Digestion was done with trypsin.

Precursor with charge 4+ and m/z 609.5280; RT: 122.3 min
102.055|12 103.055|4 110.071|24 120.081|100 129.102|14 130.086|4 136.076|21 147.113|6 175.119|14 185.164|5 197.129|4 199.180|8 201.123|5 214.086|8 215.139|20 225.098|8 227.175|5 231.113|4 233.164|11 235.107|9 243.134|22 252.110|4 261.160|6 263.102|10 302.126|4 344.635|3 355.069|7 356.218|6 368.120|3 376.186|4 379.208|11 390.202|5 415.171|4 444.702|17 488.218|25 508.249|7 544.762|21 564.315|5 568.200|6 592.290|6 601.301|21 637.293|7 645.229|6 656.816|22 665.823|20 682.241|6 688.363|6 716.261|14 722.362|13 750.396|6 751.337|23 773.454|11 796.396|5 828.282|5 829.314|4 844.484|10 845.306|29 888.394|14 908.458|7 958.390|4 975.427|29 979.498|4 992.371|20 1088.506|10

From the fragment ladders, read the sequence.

The precursor sits at m/z 609.5280 with charge 4+, so the neutral mass is 2434.083 Da.

y ladder, starting at 19.018 for water plus a proton, read from the C-terminus:
y1 175.119: +156.101 = R
y3 379.208: +204.089 = maybe F + G; order not shown
y4 508.249: +129.041 = E
y5 637.293: +129.044 = E
y6 751.337: +114.044 = N
y7 888.394: +137.057 = H
y8 975.427: +87.033 = S
y9 1088.506: +113.079 = L/I
Going from the last y ion to the whole peptide (MH+): 1346.58 = a stretch of undetermined residues

b series (read from the N-terminus; start 1.007, a proton):
b(n) 415.171: +414.164 = a stretch of undetermined residues
b(n) 645.229: +230.058 = possibly D + D
b(n) 716.261: +71.032 = A
b(n) 845.306: +129.045 = E
b(n) 992.371: +147.065 = F

The complement of y 1088.506 lies 355.22 from b 992.371: a stretch of undetermined residues

Result: [gap 414.164][gap 230.058]AEF[gap 355.22]LSHNEE[gap 204.089]R, incomplete where a mass is shown. Mass does not tell L from I, so L stands for either.

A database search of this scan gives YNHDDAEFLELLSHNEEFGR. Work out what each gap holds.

YNH weighs 414.165, for the gap of 414.164.
DD weighs 230.054, for the gap of 230.058.
LEL weighs 355.211, for the gap of 355.22.
FG weighs 204.090, for the gap of 204.089.
The peptide's calculated mass is 2434.083 Da.

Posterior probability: 99%
Identified fragments: 120.08 immonium F, 845.31 b7, 975.43 y8, 488.22 y8++, 110.07 immonium H, 751.34 y6, 243.13 int. LE, 656.82 y11-H2O++, 601.30 y10++, 136.08 immonium Y, 544.76 y9++, 665.82 y11++, 215.14 int. LE-CO, 992.37 b8, 444.70 y7++, 716.26 b6, 175.12 y1, 888.39 y7, 722.36 y12++, 102.06 immonium E, 379.21 y3, 233.16 int. FL-CO, 1088.51 y9, 199.18 int. LL-CO, 225.10 int. SH, 508.25 y4, 637.29 y5, 645.23 b5, 356.22 int. LEL, 592.29 y10-H2O++, 261.16 int. FL, 227.18 int. LL, 201.12 int. LS, 828.28 b7-NH3, 390.20 int. EFL, 252.11 int. NH, 958.39 y8-NH3, 415.17 b3, 368.12 int. HDD